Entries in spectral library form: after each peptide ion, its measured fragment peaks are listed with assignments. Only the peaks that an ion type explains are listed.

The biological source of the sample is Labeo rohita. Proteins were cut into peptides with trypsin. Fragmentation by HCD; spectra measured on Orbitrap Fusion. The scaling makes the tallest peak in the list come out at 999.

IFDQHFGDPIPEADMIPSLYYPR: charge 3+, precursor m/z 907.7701
[199.105,55] [internal-PE-CO], [227.100,138] [internal-PE], [272.169,57] [y2], [298.137,94] [internal-PEA], [413.163,366] [internal-PEAD]
[418.209,42] [y3-NH3], [435.233,31] [y3], [448.234,91] [y7++], [544.204,104] [internal-PEADM], [598.293,46] [y4]
[641.300,44] [b5], [657.288,56] [internal-PEADMI], [711.378,29] [y5], [776.372,42] [y13++], [788.366,50] [b6]
[798.407,72] [y6], [895.461,999] [y7], [960.415,186] [b8], [1008.545,109] [y8], [1057.464,84] [b9]
[1139.586,53] [y9], [1142.558,72] [a10], [1170.549,391] [b10], [1254.611,57] [y10], [1325.642,67] [y11]
[1551.738,80] [y13]
Assignment confidence: secure, 99%

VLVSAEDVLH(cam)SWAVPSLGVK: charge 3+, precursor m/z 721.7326
[129.101,128] [y1-H2O], [147.111,162] [y1], [185.163,999] [a2], [187.107,97] [internal-VS], [213.158,980] [b2]
[600.366,497] [y6], [619.331,103] [y11++], [619.832,110] [y11++ isotope], [770.478,108] [y8], [847.437,125] [y15++]
[882.962,148] [y16++], [883.462,242] [y16++ isotope], [926.477,591] [y17++], [956.556,124] [y9], [967.496,100] [y18-NH3++]
[976.005,415] [y18++], [976.511,595] [y18++ isotope], [1043.572,166] [y10]
Assignment confidence: probable, 85%

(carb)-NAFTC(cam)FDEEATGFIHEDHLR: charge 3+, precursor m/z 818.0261
[120.080,536] [imm. F], [158.055,612] [b1], [175.117,186] [y1], [229.091,999] [b2], [262.082,216] [internal-TC(cam)]
[423.128,205] [internal-C(cam)FD], [425.259,400] [y3], [540.282,135] [y4], [669.326,232] [y5], [777.364,165] [y13++]
[806.381,588] [y6], [834.876,327] [y14++], [908.411,349] [y15++], [908.910,427] [y15++ isotope], [919.467,238] [y7]
[988.422,441] [y16++], [1029.942,130] [y17-H2O++], [1038.948,327] [y17++], [1039.448,714] [y17++ isotope], [1123.556,289] [y9]
[1224.597,254] [y10], [1295.641,168] [y11], [1296.644,216] [y11 isotope], [1424.675,145] [y12]
Assignment confidence: probable, 90%

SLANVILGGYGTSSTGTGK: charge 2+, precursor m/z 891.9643
[129.101,264] [y1-H2O], [136.074,365] [imm. Y], [201.122,269] [b2], [204.132,275] [y2], [386.199,284] [b4]
[468.241,468] [b5-NH3], [485.266,481] [b5], [550.281,234] [y6], [795.376,327] [y9], [1072.477,999] [y12]
[1185.562,776] [y13], [1298.639,497] [y14]
Assignment confidence: secure, 99%